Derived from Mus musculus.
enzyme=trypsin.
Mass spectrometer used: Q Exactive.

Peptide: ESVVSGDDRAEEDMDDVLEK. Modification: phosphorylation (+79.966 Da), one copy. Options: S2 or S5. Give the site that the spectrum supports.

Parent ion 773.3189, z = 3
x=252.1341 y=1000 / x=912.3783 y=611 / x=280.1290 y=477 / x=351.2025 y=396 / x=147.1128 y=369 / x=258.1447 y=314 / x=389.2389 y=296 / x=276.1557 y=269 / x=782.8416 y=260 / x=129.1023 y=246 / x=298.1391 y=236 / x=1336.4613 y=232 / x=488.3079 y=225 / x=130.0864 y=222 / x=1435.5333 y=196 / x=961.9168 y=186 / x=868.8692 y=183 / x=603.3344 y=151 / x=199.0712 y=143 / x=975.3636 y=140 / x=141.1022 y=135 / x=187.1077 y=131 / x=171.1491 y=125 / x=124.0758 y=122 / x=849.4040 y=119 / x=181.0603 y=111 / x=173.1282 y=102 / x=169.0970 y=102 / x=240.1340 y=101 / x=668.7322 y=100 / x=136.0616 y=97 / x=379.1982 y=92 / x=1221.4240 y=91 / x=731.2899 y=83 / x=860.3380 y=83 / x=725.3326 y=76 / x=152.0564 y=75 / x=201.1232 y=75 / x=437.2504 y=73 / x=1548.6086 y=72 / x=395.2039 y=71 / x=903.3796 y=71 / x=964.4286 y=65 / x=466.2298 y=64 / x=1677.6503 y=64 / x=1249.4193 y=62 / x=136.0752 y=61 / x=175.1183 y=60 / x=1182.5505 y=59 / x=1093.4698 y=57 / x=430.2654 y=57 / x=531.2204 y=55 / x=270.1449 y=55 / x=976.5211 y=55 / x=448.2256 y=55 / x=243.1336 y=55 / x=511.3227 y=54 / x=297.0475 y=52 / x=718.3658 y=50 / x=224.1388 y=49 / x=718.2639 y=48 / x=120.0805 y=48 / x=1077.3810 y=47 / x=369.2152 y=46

The site is S2: ES(+79.97)VVSGDDRAEEDMDDVLEK. When tested against b2 at 297.0475, y16++ at 912.3783 and y17++ at 961.9168, the placement at S2 holds and the placement at S5 does not.

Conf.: 0.99
Peak annotations: 129.1023: y1-H2O | 130.0864: y1-NH3 | 147.1128: y1 | 169.0970: internal VS-H2O | 187.1077: internal VS | 199.0712: b2-H3PO4 | 243.1336: internal LE | 258.1447: y2-H2O | 276.1557: y2 | 297.0475: b2 | 298.1391: b3-H3PO4 | 389.2389: y3 | 488.3079: y4 | 603.3344: y5 | 718.3658: y6 | 725.3326: y12++ | 782.8416: y13++ | 849.4040: y7 | 868.8692: y15++ | 903.3796: y16-H2O++ | 912.3783: y16++ | 961.9168: y17++ | 964.4286: y8 | 1093.4698: y9